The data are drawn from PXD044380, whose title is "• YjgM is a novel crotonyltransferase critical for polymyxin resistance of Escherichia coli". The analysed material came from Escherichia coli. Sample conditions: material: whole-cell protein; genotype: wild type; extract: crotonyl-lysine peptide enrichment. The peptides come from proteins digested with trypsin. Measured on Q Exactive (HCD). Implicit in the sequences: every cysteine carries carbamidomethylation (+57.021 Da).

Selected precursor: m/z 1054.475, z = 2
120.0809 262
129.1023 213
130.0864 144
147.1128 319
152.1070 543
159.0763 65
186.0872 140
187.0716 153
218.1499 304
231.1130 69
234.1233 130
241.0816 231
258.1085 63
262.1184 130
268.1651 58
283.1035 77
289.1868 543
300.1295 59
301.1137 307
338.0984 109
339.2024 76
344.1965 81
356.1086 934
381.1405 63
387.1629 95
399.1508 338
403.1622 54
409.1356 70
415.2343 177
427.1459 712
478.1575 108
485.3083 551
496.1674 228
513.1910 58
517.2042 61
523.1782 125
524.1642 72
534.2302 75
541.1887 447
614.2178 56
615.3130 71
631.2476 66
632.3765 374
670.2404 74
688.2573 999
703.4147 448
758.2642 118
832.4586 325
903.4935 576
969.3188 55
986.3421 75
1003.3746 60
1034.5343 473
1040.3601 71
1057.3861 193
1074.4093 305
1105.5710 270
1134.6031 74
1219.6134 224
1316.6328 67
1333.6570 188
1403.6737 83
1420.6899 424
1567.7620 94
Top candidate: (pyro)-QEDANFSNNAMAEAFK(cr)AAK
Confidence: high, 99%
Runners-up: none
Explained intensity: 88%
Backbone bonds with an ion: 17 of 18
From protein: Small ribosomal subunit protein bS1 (rpsA, P0AG69)
Residues: 537-555
Order taken from the database: Q1-E2
Annotated peaks:
m/z 688.2573: b6
m/z 356.1086: b3
m/z 427.1459: b4
m/z 903.4935: y8
m/z 485.3083: y4
m/z 289.1868: y3
m/z 1034.5343: y9
m/z 703.4147: y6
m/z 541.1887: b5
m/z 1420.6899: y13
m/z 632.3765: y5
m/z 399.1508: a4
m/z 832.4586: y7
m/z 147.1128: y1
m/z 301.1137: internal DAN
m/z 1074.4093: b10
m/z 218.1499: y2
m/z 1105.5710: y10
m/z 120.0809: imm F
m/z 241.0816: b2
m/z 1219.6134: y11
m/z 129.1023: y1-18
m/z 1057.3861: b10-17
m/z 1333.6570: y12
m/z 415.2343: internal AFK(cr)
m/z 187.0716: internal DA
m/z 130.0864: y1-17
m/z 186.0872: internal AN
m/z 262.1184: internal NF
m/z 234.1233: internal NF-28
m/z 523.1782: b5-18
m/z 758.2642: b7-17
m/z 338.0984: b3-18
m/z 387.1629: internal SNNA
m/z 1567.7620: y14
m/z 1403.6737: y13-17
m/z 344.1965: internal FK(cr)
m/z 339.2024: internal K(cr)AA
m/z 986.3421: b9-17
m/z 670.2404: b6-18
m/z 524.1642: b5-17
m/z 409.1356: b4-18
m/z 1316.6328: y12-17
m/z 159.0763: internal DA-28
m/z 1003.3746: b9
m/z 300.1295: internal NNA
m/z 513.1910: a5
m/z 268.1651: internal K(cr)A
m/z 403.1622: internal AMAE